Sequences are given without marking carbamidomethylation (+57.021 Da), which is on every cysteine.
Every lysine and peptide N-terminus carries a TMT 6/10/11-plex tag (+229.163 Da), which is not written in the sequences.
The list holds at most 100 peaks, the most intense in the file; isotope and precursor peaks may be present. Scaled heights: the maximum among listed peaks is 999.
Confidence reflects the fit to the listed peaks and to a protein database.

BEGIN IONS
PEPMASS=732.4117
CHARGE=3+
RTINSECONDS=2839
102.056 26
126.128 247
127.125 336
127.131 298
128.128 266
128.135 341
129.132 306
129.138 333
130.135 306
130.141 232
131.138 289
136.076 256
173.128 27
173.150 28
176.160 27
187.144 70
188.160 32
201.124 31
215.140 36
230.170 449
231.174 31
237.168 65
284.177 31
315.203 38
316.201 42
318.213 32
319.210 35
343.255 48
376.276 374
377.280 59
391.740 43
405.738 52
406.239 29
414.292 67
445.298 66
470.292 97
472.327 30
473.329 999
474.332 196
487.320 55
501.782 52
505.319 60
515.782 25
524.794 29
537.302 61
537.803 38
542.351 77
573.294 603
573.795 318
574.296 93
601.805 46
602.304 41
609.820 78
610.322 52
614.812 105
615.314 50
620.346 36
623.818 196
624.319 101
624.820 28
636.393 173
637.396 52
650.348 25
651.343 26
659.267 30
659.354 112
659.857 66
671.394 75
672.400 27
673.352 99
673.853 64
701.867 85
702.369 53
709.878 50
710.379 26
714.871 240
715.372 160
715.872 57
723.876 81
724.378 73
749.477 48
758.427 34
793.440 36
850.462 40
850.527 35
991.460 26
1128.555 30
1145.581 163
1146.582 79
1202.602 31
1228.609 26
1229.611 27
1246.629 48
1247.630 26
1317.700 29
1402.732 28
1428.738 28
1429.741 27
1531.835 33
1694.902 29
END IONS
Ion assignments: 376.276: y1 | 473.329: y2 | 237.168: y2 2+ | 636.393: y3 | 749.477: y4 | 850.527: y5 | 487.320: b2 | 405.738: b5 2+ | 515.782: b7 2+ | 1145.581: b8 | 573.294: b8 2+ | 1246.629: b9 | 623.818: b9 2+ | 673.352: b10 2+ | 723.876: b11 2+ | 470.292: b2-NH3 | 284.177: b3-NH3 2+ | 793.440: b5-NH3 | 850.462: b6-NH3 | 1128.555: b8-NH3 | 1228.609: b9-H2O | 1229.611: b9-NH3 | 614.812: b9-H2O 2+ | 1428.738: b11-H2O | 714.871: b11-H2O 2+ | 173.128: int. TV-CO | 187.144: int. TL-CO | 201.124: int. TV | 215.140: int. TL | 659.267: int. PPEGYD | 102.056: imm. E | 136.076: imm. Y | 230.170: tag ion | 126.128: reporter | 127.125: reporter | 127.131: reporter | 128.128: reporter | 128.135: reporter | 129.132: reporter | 129.138: reporter | 130.135: reporter | 130.141: reporter | 131.138: reporter | 231.174: tag ion 13C | 377.280: y1 13C | 406.239: b5 2+ 13C | 474.332: y2 13C | 573.795: b8 2+ 13C | 574.296: b8 2+ 13C2 | 615.314: b9-H2O 2+ 13C | 624.319: b9 2+ 13C | 624.820: b9 2+ 13C2 | 637.396: y3 13C | 673.853: b10 2+ 13C | 715.372: b11-H2O 2+ 13C | 715.872: b11-H2O 2+ 13C2 | 724.378: b11 2+ 13C | 1146.582: b8 13C | 1247.630: b9 13C | 1429.741: b11-H2O 13C
Hits: {"TRPPEGYDTVTLYPK": "99%"}
Mods: only the fixed ones
Precursor mass error: +4.2 ppm
Backbone bonds with an ion: 10 of 14
Organism: Mus musculus
Residues whose order the peaks leave open: T1-R2, P3-E5, G6-Y7

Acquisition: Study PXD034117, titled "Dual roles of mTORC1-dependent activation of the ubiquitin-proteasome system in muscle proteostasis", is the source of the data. In terms of species, the sample is from Mus musculus. Conditions of this sample: material: skeletal muscle. Digest: trypsin. MS used: Q Exactive HF.